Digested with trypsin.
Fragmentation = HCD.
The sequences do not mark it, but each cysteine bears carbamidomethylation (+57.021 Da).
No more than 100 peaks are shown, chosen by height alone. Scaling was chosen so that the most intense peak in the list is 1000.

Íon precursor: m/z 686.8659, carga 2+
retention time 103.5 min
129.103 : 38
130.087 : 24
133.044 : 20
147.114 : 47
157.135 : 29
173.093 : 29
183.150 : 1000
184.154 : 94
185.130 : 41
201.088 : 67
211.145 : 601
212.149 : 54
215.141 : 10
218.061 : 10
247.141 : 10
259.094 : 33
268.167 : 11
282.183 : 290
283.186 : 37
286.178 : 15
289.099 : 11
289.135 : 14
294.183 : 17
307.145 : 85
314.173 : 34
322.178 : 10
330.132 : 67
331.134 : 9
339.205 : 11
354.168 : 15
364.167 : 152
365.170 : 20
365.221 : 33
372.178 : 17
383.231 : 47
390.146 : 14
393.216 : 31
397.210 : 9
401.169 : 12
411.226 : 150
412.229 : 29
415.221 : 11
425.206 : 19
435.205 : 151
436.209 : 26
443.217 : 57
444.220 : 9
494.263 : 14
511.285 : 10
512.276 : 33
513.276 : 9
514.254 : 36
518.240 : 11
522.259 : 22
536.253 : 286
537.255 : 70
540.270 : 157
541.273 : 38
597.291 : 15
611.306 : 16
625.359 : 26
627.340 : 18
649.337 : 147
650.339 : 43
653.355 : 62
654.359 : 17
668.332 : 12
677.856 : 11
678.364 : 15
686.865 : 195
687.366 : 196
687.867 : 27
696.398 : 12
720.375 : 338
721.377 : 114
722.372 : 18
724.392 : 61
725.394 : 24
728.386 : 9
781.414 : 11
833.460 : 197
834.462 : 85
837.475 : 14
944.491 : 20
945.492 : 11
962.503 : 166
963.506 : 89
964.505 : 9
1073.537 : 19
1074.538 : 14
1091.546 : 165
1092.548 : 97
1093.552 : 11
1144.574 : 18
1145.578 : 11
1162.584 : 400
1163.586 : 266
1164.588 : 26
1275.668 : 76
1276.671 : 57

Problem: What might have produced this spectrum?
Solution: PLAEQ[+0.9840]IAITAGCK
Confidence in the match: 0.99

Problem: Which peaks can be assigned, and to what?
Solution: 129.103 -> y1-H2O, 130.087 -> y1-NH3, 133.044 -> immonium C(cam), 147.114 -> y1, 157.135 -> int(LA-CO), 173.093 -> int(TA), 183.150 -> a2, 184.154 -> a2 iso1, 185.130 -> int(LA), 201.088 -> int(AE), 211.145 -> b2, 212.149 -> b2 iso1, 215.141 -> int(IT), 218.061 -> int(GC), 259.094 -> int(EQ[+0.9840]), 268.167 -> int(AIT-H2O), 282.183 -> b3, 283.186 -> b3 iso1, 286.178 -> int(AIT), 289.099 -> int(AGC), 289.135 -> y2-H2O, 307.145 -> y2, 314.173 -> int(LAE), 330.132 -> int(AEQ[+0.9840]), 331.134 -> int(AEQ[+0.9840]) iso1, 354.168 -> int(EQ[+0.9840]I-H2O), 364.167 -> y3, 365.170 -> y3 iso1, 372.178 -> int(EQ[+0.9840]I), 383.231 -> a4, 390.146 -> int(TAGC), 393.216 -> b4-H2O, 411.226 -> b4, 412.229 -> b4 iso1, 435.205 -> y4, 436.209 -> y4 iso1, 443.217 -> int(LAEQ[+0.9840]), 444.220 -> int(LAEQ[+0.9840]) iso1, 512.276 -> a5, 513.276 -> a5 iso1, 518.240 -> y5-H2O, 522.259 -> b5-H2O, 536.253 -> y5, 537.255 -> y5 iso1, 540.270 -> b5, 541.273 -> b5 iso1, 625.359 -> a6, 649.337 -> y6, 650.339 -> y6 iso1, 653.355 -> b6, 654.359 -> b6 iso1, 677.856 -> p-H2O(2+), 678.364 -> p-H2O(2+) iso1, 686.865 -> p(2+), 687.366 -> p(2+) iso1, 687.867 -> p(2+) iso2, 696.398 -> a7, 720.375 -> y7, 721.377 -> y7 iso1, 724.392 -> b7, 725.394 -> b7 iso1, 833.460 -> y8, 834.462 -> y8 iso1, 837.475 -> b8, 944.491 -> y9-H2O, 945.492 -> y9-H2O iso1, 962.503 -> y9, 963.506 -> y9 iso1, 964.505 -> y9 iso2, 1073.537 -> y10-H2O, 1074.538 -> y10-H2O iso1, 1091.546 -> y10, 1092.548 -> y10 iso1, 1093.552 -> y10 iso2, 1144.574 -> y11-H2O, 1145.578 -> y11-H2O iso1, 1162.584 -> y11, 1163.586 -> y11 iso1, 1164.588 -> y11 iso2, 1275.668 -> y12, 1276.671 -> y12 iso1

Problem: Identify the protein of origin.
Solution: Liver carboxylesterase 1 (CES1, P23141), residues 263 to 275.

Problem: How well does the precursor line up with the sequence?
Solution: We calculate m/z 686.8607, so the error is +7.6 ppm.

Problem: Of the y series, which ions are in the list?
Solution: y1, y2, y3, y4, y5, y6, y7, y8, y9, y10, y11 and y12.